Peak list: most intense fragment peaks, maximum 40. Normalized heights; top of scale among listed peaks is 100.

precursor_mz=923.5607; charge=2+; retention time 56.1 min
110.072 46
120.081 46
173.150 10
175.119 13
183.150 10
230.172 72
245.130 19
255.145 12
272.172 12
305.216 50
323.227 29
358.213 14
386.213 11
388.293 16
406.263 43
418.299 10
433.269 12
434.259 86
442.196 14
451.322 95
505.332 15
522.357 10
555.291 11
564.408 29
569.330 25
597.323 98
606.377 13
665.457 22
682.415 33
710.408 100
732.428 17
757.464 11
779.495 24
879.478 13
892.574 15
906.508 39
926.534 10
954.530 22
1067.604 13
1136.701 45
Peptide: [TMTpro]-EYLPFLNTLK[TMTpro]
How sure: almost certain
Modifications: a TMTpro tag on the N-terminus and a TMTpro tag on K10
Theoretical neutral mass: 1845.0897 Da
Precursor error: +9.3 ppm
Share of listed intensity explained: 67%
Bonds covered: 8 of 9
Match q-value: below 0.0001
Protein match: Elongator complex protein 1 (Elp1, Q7TT37)
Protein positions: 917-926
Organism: Mus musculus
Neutral mass: 1845.107 Da
Order not fixed by the main ion series: P4-F5
Labelled peaks:
m/z 710.408: b3
m/z 597.323: b2
m/z 451.322: y1
m/z 434.259: b1
m/z 305.216: whole tag
m/z 120.081: Imm-F
m/z 1136.701: y7
m/z 406.263: a1
m/z 682.415: a3
m/z 564.408: y2
m/z 569.330: a2
m/z 779.495: y4
m/z 665.457: y3
m/z 954.530: b5
m/z 245.130: internal PF
m/z 892.574: y5
m/z 358.213: internal LPF
m/z 1067.604: b6
m/z 926.534: a5

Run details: Taxon: Mus musculus. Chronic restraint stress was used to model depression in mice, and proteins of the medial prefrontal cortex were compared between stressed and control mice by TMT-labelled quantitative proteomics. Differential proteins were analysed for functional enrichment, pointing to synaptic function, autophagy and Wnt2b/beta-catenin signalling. Digestion was done with trypsin. Acquisition instrument: Orbitrap Fusion Lumos.